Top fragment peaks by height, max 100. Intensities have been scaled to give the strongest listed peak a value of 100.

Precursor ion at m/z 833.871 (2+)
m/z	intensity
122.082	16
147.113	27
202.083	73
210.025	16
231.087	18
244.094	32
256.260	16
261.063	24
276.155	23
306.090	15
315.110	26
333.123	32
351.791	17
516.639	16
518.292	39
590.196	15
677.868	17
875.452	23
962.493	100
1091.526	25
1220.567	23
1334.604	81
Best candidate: NSMNEESSGNVNKEK [99%]
Modified residues: none
Formula: C64H107N21O29S
Calculated mass: 1665.7264 Da
Explained intensity: 75%
Backbone bonds with an ion: 9 of 14
Organism: Saccharomyces cerevisiae
Annotation:
| m/z | ion |
|---|---|
| 147.113 | y1 |
| 202.083 | b2 |
| 244.094 | internal-NE |
| 276.155 | y2 |
| 315.110 | b3-H2O |
| 333.123 | b3 |
| 518.292 | y4 |
| 875.452 | y8 |
| 962.493 | y9 |
| 1091.526 | y10 |
| 1220.567 | y11 |
| 1334.604 | y12 |

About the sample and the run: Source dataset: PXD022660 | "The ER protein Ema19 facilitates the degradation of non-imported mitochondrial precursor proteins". Species listed for the study: Chlamydomonas reinhardtii and Saccharomyces cerevisiae. Conditions of this sample: material: cell lysate; medium: full medium with 2% glucose; extract: GFP-Trap co-immunoprecipitation, on-bead tryptic digest. The digesting enzyme was trypsin. Spectra from Q Exactive HF. The peak lists were processed by MaxQuant, which moves fragments of known charge to their 1+ m/z.